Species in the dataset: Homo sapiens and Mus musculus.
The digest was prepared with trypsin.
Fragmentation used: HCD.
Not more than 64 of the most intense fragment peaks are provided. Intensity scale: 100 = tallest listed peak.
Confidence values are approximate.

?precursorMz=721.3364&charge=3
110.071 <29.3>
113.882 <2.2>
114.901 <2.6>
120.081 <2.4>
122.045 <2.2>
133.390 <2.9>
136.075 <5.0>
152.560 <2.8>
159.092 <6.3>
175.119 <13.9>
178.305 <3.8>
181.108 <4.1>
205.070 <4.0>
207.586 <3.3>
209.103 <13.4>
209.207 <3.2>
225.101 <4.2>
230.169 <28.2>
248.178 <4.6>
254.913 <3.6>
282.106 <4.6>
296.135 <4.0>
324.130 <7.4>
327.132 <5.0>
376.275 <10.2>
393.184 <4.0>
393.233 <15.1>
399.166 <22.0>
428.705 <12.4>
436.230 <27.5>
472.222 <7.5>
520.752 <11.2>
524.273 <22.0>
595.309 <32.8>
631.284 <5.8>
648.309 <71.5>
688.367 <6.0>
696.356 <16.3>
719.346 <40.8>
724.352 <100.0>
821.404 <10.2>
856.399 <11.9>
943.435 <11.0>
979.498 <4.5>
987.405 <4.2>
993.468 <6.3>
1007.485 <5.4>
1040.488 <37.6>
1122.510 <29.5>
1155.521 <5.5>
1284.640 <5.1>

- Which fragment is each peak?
  * 724.352 = b4
* 648.309 = y5
* 719.346 = y6
* 1040.488 = y9
* 595.309 = b3
* 1122.510 = b7
* 110.071 = imm(H)
* 230.169 = intact tag
* 436.230 = y3
* 399.166 = internal-PWD
* 524.273 = b2
* 696.356 = a4
* 393.233 = b1
* 175.119 = y1
* 209.103 = internal-HA
* 428.705 = y7^2
* 856.399 = y7
* 520.752 = y9^2
* 943.435 = y8
* 821.404 = b5
* 472.222 = y8^2
* 159.092 = imm(W)
* 631.284 = y5-17
* 1155.521 = y10
* 1007.485 = b6
* 327.132 = internal-PDN
* 136.075 = imm(Y)
* 181.108 = internal-HA-28
* 296.135 = internal-SHA
* 120.081 = imm(F)

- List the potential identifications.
  [TMT6plex]-YMAEPWDPSHAPDNFR - almost certain, 99%